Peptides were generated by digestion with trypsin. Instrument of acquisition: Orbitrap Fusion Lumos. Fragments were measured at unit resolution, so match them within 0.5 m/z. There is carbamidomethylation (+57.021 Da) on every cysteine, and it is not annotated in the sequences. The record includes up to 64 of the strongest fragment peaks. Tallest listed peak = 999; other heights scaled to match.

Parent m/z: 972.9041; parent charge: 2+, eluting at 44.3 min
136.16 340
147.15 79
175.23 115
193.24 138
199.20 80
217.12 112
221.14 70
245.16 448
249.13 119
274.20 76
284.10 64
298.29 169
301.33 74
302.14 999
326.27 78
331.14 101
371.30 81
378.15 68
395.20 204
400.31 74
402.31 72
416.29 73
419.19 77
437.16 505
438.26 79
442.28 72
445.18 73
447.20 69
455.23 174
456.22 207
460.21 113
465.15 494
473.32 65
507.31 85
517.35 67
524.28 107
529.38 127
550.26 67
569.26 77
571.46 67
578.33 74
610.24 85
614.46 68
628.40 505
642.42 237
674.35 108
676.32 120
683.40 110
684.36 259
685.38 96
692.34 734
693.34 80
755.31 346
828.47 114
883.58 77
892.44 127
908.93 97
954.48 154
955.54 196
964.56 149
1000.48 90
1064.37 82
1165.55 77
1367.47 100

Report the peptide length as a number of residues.
Number of residues: 18.

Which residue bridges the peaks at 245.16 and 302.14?
The residue mass of glycine (G) is 57.02, which matches the gap of 56.98.

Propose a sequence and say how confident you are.
DEGYISDTGDAEPAETM[Oxidation]K - 0.99

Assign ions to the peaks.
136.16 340 imm(Y)
147.15 79 y1
175.23 115 unknown
193.24 138 unknown
199.20 80 unknown
217.12 112 a2
221.14 70 unknown
245.16 448 b2
249.13 119 unknown
274.20 76 a3
284.10 64 b3-H2O
298.29 169 unknown
301.33 74 unknown
302.14 999 b3
326.27 78 unknown
331.14 101 unknown
371.30 81 unknown
378.15 68 y3-NH3
395.20 204 y3
400.31 74 unknown
402.31 72 unknown
416.29 73 unknown
419.19 77 unknown
437.16 505 a4
438.26 79 unknown
442.28 72 unknown
445.18 73 unknown
447.20 69 b4-H2O
455.23 174 unknown
456.22 207 unknown
460.21 113 unknown
465.15 494 b4
473.32 65 unknown
507.31 85 y4-NH3
517.35 67 unknown
524.28 107 y4
529.38 127 unknown
550.26 67 a5
569.26 77 unknown
571.46 67 unknown
578.33 74 unknown
610.24 85 unknown
614.46 68 unknown
628.40 505 unknown
642.42 237 unknown
674.35 108 y6-H2O
676.32 120 unknown
683.40 110 unknown
684.36 259 y13 2+
685.38 96 unknown
692.34 734 y6
693.34 80 y6 13C
755.31 346 unknown
828.47 114 unknown
883.58 77 unknown
892.44 127 y8
908.93 97 unknown
954.48 154 unknown
955.54 196 unknown
964.56 149 unknown
1000.48 90 unknown
1064.37 82 y10
1165.55 77 y11
1367.47 100 y13